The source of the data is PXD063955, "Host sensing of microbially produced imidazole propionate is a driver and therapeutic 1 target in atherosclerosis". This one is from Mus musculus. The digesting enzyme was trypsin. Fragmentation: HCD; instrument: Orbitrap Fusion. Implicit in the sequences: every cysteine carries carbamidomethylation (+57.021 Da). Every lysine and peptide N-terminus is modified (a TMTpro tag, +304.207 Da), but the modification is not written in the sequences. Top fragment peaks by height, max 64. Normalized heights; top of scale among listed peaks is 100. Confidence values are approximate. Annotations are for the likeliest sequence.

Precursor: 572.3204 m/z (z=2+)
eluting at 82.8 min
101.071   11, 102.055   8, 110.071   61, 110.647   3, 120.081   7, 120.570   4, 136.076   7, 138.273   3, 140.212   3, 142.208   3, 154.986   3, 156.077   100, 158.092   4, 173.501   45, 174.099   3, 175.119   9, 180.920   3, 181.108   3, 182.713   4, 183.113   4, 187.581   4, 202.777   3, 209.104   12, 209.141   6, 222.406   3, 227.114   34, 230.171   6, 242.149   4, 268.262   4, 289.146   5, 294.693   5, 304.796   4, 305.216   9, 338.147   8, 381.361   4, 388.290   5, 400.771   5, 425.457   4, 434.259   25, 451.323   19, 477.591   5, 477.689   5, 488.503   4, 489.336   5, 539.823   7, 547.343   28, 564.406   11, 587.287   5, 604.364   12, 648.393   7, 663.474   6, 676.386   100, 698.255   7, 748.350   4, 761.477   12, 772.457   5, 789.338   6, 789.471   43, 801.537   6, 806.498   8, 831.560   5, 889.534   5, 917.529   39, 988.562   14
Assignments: Q immonium at 101.071, E immonium at 102.055, H immonium at 110.071, y1 at 156.077, y2-H2O at 209.104, y2 at 227.114, internal IQ at 242.149, cleaved tag at 305.216, y3-NH3 at 338.147, b1 at 434.259, b2 at 547.343, a3 at 648.393, b3 at 676.386, a4 at 761.477, b4 at 789.471, a5 at 889.534, b5 at 917.529, b6 at 988.562
Rank 1: EIEIQAH (0.98)
Mods: only the fixed ones; Calculated monoisotopic mass: 1142.6256 Da; Explained intensity: 64%; Protein match: Aurora kinase B (Aurkb, O70126); Position in protein: 130-136; Taxon: Mus musculus; Termini: one end was not made by the enzyme